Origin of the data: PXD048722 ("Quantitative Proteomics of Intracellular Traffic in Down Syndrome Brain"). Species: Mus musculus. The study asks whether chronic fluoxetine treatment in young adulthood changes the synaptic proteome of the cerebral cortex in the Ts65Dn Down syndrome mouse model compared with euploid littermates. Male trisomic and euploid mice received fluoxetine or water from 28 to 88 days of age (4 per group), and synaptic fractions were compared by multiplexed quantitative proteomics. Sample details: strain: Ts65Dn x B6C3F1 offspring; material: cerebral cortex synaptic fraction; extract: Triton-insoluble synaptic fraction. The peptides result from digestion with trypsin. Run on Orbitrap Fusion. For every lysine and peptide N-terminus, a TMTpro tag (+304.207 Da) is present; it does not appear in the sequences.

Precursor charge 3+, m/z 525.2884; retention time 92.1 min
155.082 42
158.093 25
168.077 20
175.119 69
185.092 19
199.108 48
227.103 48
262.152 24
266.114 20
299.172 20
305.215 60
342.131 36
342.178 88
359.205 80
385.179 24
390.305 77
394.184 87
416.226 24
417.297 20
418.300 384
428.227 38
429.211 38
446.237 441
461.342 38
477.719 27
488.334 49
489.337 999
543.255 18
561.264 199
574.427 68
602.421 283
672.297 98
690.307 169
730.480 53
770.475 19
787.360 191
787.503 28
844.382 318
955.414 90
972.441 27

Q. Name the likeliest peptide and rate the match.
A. LAIQGPEDSPSR (99%)

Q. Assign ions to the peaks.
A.
internal GP: 155.082
y1-NH3: 158.093
y1: 175.119
internal SP: 185.092
internal PE-CO: 199.108
internal PE: 227.103
y2: 262.152
internal IQG: 299.172
cleaved tag: 305.215
internal PED: 342.131
y3-NH3: 342.178
y3: 359.205
y7-H2O++: 385.179
a1: 390.305
y7++: 394.184
b1: 418.300
y4-H2O: 428.227
y4-NH3: 429.211
y4: 446.237
a2: 461.342
y9-H2O++: 477.719
b2: 489.337
y5: 561.264
a3: 574.427
b3: 602.421
y6-H2O: 672.297
y6: 690.307
b4: 730.480
b5-NH3: 770.475
y7: 787.360
b5: 787.503
y8: 844.382
y9-NH3: 955.414
y9: 972.441

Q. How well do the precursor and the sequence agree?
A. A theoretical m/z of 525.2884 puts the error at +0.1 ppm.